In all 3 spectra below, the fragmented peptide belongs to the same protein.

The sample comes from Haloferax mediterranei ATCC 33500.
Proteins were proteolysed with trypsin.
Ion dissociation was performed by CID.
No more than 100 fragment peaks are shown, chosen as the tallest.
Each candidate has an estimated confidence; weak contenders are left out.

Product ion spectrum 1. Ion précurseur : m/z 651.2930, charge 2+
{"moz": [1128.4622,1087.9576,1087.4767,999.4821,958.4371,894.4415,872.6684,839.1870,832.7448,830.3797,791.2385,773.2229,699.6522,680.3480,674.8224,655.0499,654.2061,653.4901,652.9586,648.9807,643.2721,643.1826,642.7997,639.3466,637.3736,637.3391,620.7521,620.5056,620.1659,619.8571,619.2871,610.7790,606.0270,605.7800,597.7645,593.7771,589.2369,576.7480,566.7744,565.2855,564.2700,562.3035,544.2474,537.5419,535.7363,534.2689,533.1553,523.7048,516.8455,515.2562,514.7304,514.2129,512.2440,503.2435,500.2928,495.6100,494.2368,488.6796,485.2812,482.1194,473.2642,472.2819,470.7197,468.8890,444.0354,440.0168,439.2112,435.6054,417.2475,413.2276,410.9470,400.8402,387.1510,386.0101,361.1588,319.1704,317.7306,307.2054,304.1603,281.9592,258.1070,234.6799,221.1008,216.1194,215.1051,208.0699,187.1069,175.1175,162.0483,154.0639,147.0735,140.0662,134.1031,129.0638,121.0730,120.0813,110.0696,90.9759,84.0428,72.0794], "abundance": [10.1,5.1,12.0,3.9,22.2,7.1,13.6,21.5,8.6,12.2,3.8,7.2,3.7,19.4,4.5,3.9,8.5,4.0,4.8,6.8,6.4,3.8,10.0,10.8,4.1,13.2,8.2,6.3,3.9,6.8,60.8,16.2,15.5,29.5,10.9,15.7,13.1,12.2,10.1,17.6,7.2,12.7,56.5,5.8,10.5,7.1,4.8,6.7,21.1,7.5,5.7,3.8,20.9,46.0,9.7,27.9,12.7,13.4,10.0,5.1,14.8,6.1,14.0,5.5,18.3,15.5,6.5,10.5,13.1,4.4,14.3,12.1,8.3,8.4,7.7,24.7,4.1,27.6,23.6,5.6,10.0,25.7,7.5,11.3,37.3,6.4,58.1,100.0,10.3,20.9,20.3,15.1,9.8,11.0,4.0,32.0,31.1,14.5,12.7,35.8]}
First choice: DVEQEHM[+15.9949]LER
Confidence in the match: secure
Ions assigned: 72.0794 (imm(V)), 84.0428 (imm(E-H2O)), 110.0696 (imm(H)), 175.1175 (y1), 187.1069 (a2), 215.1051 (b2), 304.1603 (y2), 387.1510 (EQE internal), 417.2475 (y3), 470.7197 (y7-H2O++), 512.2440 (y8-CH4SO++), 535.7363 (y8-NH3++), 544.2474 (y8++), 564.2700 (y4), 593.7771 (y9++), 619.2871 (precursor-CH4SO++), 637.3391 (y5-CH4SO), 830.3797 (y6), 894.4415 (y7-CH4SO), 958.4371 (y7), 1087.4767 (y8)

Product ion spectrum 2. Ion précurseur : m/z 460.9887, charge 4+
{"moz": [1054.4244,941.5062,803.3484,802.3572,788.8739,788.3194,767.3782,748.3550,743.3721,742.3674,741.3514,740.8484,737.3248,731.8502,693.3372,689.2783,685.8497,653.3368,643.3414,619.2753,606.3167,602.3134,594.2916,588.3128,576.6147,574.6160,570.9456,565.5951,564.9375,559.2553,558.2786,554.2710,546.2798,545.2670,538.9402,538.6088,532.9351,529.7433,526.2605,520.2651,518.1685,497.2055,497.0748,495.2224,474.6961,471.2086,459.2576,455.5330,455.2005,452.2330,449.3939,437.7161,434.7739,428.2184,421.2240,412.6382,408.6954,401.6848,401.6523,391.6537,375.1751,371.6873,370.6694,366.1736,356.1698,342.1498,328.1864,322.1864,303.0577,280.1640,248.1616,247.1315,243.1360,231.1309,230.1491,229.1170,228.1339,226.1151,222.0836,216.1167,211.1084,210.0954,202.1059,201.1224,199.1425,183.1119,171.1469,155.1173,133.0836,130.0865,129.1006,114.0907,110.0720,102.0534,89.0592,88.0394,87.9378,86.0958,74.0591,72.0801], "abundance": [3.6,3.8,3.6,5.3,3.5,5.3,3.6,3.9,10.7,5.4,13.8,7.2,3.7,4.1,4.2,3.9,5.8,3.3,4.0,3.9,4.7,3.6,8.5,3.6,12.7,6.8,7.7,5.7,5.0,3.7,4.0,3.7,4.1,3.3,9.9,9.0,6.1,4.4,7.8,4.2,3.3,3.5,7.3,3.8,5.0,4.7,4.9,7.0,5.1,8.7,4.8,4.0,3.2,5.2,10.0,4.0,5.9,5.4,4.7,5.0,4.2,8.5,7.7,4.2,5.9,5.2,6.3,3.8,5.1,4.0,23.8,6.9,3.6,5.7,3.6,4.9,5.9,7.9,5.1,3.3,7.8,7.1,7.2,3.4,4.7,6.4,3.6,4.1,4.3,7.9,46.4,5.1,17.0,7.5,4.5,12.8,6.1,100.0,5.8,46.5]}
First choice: LNKDSDEVVVHELDTK
Confidence in the match: secure
Ions assigned: 72.0801 (imm(V)), 74.0591 (y1++), 86.0958 (imm(L/I)), 88.0394 (imm(D)), 102.0534 (imm(E)), 110.0720 (imm(H)), 129.1006 (y1-H2O), 130.0865 (y1-NH3), 211.1084 (b2-NH3), 228.1339 (b2), 230.1491 (y2-H2O), 231.1309 (y2-NH3), 248.1616 (y2), 328.1864 (EVV internal), 366.1736 (VHE internal), 371.6873 (y6++), 401.6848 (b7++), 421.2240 (y7++), 495.2224 (HELD internal), 538.6088 (y14+++), 538.9402 (y14+++ isotope), 558.2786 (b5), 576.6147 (y15+++), 685.8497 (y12++), 742.3674 (y6), 788.8739 (b14-NH3++), 802.3572 (b7)

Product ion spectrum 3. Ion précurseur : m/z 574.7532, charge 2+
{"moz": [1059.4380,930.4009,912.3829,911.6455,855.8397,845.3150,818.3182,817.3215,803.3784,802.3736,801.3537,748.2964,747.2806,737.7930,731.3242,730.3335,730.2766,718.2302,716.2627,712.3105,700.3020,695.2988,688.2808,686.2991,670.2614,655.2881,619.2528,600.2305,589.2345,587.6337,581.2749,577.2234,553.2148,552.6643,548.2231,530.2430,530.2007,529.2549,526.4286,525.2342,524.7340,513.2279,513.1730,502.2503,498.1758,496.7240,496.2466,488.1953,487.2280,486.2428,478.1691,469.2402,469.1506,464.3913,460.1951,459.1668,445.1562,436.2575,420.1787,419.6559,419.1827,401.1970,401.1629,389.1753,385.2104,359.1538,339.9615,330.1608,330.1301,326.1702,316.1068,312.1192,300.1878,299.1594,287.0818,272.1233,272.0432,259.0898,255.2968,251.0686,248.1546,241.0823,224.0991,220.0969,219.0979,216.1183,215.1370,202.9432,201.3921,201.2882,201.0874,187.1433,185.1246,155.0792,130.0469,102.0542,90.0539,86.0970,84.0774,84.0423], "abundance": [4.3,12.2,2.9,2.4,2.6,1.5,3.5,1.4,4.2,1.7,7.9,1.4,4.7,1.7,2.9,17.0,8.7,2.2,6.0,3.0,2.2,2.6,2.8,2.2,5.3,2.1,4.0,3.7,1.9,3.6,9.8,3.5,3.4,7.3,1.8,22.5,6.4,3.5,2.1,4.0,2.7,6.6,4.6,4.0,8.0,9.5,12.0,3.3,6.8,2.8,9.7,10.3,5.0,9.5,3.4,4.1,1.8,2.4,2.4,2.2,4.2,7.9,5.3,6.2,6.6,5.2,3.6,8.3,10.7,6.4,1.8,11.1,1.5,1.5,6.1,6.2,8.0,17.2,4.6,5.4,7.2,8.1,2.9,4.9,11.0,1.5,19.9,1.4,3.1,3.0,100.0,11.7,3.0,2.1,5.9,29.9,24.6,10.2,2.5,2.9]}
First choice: ITDAEAEAEEA
Confidence in the match: secure
Ions assigned: 86.0970 (imm(L/I)), 90.0539 (y1), 102.0542 (imm(E)), 187.1433 (a2), 201.0874 (y2-H2O), 215.1370 (b2), 219.0979 (y2), 241.0823 (EE-H2O internal), 259.0898 (EE internal), 272.1233 (AEA internal), 330.1301 (y3-H2O), 330.1608 (b3), 401.1629 (y4-H2O), 401.1970 (b4), 419.1827 (y4), 459.1668 (EAEE internal), 502.2503 (a5), 530.2007 (y5-H2O), 530.2430 (b5), 548.2231 (y5), 619.2528 (y6), 712.3105 (b7-H2O), 730.2766 (y7-H2O), 730.3335 (b7), 748.2964 (y7), 801.3537 (b8), 912.3829 (b9-H2O), 930.4009 (b9), 1059.4380 (b10)

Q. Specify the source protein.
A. Small ribosomal subunit protein eS24 (rps24E, I3R620).

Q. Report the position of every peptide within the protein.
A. LNKDSDEVVVHELDTK (43-58), DVEQEHMLER (79-88), ITDAEAEAEEA (91-101).

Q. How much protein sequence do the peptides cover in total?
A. Of 101 residues, they cover 37 (37%).